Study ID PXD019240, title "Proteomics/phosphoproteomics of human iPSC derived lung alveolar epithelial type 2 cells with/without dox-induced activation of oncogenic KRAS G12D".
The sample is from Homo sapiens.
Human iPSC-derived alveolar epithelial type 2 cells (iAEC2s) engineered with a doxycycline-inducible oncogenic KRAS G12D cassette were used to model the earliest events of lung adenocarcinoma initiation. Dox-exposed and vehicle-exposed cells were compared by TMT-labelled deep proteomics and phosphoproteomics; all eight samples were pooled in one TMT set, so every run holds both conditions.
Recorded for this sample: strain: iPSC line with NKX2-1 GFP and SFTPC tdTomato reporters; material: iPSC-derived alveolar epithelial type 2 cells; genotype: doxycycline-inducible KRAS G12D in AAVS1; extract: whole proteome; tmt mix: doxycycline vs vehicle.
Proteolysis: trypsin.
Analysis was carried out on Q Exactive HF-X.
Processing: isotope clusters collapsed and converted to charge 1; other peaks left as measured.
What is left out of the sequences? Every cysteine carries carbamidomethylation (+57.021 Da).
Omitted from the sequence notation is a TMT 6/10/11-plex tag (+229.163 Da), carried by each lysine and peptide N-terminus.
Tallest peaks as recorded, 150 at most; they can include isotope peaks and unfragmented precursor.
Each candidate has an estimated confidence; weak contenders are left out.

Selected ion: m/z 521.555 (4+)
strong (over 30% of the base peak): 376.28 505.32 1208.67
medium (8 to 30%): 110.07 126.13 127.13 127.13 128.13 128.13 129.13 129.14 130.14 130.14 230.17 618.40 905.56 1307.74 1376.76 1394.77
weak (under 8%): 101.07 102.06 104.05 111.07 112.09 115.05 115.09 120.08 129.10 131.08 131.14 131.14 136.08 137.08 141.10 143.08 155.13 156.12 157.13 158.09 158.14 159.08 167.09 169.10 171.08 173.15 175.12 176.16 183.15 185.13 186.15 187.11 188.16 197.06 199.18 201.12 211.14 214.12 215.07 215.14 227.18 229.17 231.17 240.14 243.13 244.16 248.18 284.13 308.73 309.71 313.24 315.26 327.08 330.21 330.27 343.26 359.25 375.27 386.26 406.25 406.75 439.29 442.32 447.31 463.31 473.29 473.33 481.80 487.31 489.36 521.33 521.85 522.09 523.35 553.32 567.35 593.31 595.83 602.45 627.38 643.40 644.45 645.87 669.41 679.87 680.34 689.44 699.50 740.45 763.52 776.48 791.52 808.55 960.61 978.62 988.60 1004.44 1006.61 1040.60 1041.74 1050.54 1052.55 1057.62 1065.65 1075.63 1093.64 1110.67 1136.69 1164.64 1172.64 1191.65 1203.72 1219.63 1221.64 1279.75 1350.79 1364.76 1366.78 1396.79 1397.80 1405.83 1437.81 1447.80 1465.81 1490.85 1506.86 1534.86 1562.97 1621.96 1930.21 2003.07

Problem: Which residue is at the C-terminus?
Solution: Lysine [K].

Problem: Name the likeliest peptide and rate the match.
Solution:
1. GKFNTSDVSAIEK - very high

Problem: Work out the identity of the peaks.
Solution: 1208.67 b7; 505.32 y2; 376.28 y1; 1376.76 b9-H2O; 230.17 whole tag; 129.13 reporter; 130.14 reporter; 129.14 reporter; 127.13 reporter; 128.13 reporter; 126.13 reporter; 127.13 reporter; 130.14 reporter; 128.13 reporter; 1394.77 b9; 1307.74 b8; 905.56 b4; 618.40 y3; 1093.64 b6; 1006.61 b5; 487.31 y2-H2O; 791.52 b3; 120.08 imm F; 157.13 int. AI-CO; 978.62 a5; 1065.65 a6; 1447.80 b10-H2O; 689.44 y4; 102.06 imm E; 1191.65 b7-NH3; 644.45 b2; 1465.81 b10; 1366.78 a9; 1279.75 a8; 776.48 y5; 595.83 b7-H2O^2; 244.16 y2-H2O^2; 187.11 int. VS; 169.10 int. VS-H2O; 231.17 whole tag+i; 1075.63 b6-H2O; 988.60 b5-H2O; 215.14 int. IE-CO; 131.08 int. SA-CO; 1437.81 a10; 159.08 int. SA; 131.14 reporter; 763.52 a3; 185.13 int. AI; 243.13 int. IE; 359.25 y1-NH3; 131.14 reporter; 158.14 int. AI-CO+i; 309.71 y3^2

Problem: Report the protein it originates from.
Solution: Hexokinase-1 (HK1, P19367), residues 332 to 344.

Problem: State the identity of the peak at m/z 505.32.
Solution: You are looking at y2 at m/z 505.32, which corresponds to the last 2 residues (EK), charge 1+.

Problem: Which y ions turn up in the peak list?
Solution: y1, y2, y3, y4 and y5.